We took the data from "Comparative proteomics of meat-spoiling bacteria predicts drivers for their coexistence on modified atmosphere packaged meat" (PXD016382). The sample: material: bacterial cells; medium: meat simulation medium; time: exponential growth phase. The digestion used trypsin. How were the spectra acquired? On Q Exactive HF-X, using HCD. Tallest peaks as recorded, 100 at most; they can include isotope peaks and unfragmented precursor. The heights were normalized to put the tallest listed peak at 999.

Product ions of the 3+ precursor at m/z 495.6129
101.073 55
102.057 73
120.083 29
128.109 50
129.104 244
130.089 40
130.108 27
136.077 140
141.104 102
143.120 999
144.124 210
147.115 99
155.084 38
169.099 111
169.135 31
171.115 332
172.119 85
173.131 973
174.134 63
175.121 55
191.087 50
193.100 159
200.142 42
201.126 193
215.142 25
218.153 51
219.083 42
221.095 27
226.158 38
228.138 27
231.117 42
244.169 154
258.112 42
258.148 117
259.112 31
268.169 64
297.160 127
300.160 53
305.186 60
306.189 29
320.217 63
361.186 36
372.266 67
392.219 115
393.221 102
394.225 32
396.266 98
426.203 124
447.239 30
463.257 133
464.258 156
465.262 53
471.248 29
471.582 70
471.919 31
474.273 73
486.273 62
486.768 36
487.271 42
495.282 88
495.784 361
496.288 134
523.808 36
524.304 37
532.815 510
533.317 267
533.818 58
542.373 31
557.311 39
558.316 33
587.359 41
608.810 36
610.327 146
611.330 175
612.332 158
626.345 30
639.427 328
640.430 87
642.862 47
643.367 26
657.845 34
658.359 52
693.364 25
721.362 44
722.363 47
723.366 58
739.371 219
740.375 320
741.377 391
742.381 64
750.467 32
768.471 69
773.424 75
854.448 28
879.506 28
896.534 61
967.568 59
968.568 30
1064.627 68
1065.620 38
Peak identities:
147.115 y1+ +K
244.169 y2+ +P
372.266 y3+ +K
542.373 y5+ +GI
639.427 y6+ +P
320.217 y6++
768.471 y7+ +E
896.534 y8+ +Q
967.568 y9+ +A
1064.627 y10+ +P
532.815 y10++
642.862 y12++ +GY
201.126 b2+ +SI
258.148 b3+ +G
129.104 y1-H2O+
130.089 y1-NH3+
226.158 y2-H2O+
750.467 y7-H2O+
879.506 y8-NH3+
523.808 y10-H2O++
524.304 y10-NH3++
173.131 a2+
268.169 int. PGI
297.160 int. PAQ
396.266 int. PGIK
426.203 int. PAQE
101.073 Imm-Q
102.057 Imm-E
136.077 Imm-Y
130.108 y1-H2O+ iso1
174.134 a2+ iso1
533.317 y10++ iso1
533.818 y10++ iso2
640.430 y6+ iso1
643.367 y12++ iso1
968.568 y9+ iso1
Call: SIGYPAQEPGIKPK (near certain)
Modified residues: none | Molecular formula: C68H109N17O20 | Error: +9.0 ppm | Explained intensity: 42% | Cleavages seen: 11 of 13